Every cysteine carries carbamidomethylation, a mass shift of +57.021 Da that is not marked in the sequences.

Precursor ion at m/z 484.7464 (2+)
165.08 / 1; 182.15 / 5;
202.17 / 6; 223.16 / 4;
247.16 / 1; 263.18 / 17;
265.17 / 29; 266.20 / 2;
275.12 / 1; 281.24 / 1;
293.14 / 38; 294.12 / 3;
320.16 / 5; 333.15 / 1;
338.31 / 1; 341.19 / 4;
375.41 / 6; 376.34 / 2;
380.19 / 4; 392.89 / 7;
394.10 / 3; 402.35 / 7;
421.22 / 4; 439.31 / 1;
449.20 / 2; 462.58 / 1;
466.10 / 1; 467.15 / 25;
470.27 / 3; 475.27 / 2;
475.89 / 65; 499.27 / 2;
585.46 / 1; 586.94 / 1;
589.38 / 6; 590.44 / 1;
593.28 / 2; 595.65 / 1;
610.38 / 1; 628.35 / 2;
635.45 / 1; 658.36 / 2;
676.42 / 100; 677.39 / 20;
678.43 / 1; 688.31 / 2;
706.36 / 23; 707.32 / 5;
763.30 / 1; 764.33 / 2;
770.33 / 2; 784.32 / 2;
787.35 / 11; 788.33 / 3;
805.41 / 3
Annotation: y2 = 263.18; y5 = 589.38; y6 = 676.42; y7 = 805.41; b2 = 293.14; b3 = 380.19; b5 = 593.28; b6 = 706.36; y6-18 = 658.36; y7-18 = 787.35; b6-18 = 688.31; a2 = 265.17; parent-18(2+) = 475.89; y5+i = 590.44; y6+i = 677.39; b6+i = 707.32
Call: YESGRIPF [0.99]
PTMs: none
Theoretical neutral mass: 967.4763 Da
Error: +2.0 ppm
Matched intensity: 73%
Backbone bonds with an ion: 5 of 7
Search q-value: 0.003
Taxon: Homo sapiens
Observed mass: 967.478 Da

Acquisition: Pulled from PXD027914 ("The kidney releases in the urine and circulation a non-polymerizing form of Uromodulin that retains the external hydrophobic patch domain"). Source species: Homo sapiens. Experimental condition: method: Orbitrap Fusion Lumos, chymotrypsin digest, CID. Digestion was done with chymotrypsin. The spectra were recorded with CID fragmentation. MS2 resolution: low (0.5 m/z tolerance).